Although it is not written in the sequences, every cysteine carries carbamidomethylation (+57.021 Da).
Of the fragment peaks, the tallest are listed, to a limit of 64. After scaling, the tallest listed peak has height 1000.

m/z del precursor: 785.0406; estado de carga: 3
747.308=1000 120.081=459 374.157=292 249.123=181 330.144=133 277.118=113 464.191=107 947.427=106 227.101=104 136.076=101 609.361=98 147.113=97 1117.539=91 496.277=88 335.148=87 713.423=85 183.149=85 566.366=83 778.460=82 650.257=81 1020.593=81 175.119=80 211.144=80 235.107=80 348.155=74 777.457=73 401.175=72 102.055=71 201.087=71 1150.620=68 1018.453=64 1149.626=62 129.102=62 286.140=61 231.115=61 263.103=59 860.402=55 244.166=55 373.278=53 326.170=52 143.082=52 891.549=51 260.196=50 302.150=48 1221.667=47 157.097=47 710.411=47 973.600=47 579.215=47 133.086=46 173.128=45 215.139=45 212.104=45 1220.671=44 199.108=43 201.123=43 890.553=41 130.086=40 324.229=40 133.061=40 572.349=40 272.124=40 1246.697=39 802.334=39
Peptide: VGEPILTYEDFAASLPADECR
Posterior probability: 0.99
Modified residues: only the fixed ones
Formula: C103H157N25O36S
Bonds covered: 15 of 20
Peak identities: imm. E (102.055), imm. F (120.081), a2 (129.102), imm. Y (136.076), int(AA) (143.082), b2 (157.097), int(SL-CO) (173.128), y1 (175.119), int(PI-CO) (183.149), int(EP-CO) (199.108), int(SL) (201.123), int(PI) (211.144), int(LT) (215.139), int(EP) (227.101), int(DF-CO) (235.107), int(DF) (263.103), b3 (286.140), int(PIL) (324.229), y2 (335.148), y6++ (374.157), y3 (464.191), b5 (496.277), y4 (579.215), b6 (609.361), y5 (650.257), b7 (710.411), y6 (747.308), y7 (860.402), y8 (947.427), y9 (1018.453), b10 (1117.539)

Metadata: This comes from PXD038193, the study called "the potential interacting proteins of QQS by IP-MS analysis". In terms of species, the sample is from Arabidopsis thaliana. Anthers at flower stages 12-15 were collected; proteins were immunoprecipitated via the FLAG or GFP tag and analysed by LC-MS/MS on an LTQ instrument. Experimental condition: material: anthers; time: flower stage 12-15; genotype: wild type; extract: anti-FLAG immunoprecipitation. Protease: trypsin. Fragmentation by HCD; spectra measured on LTQ.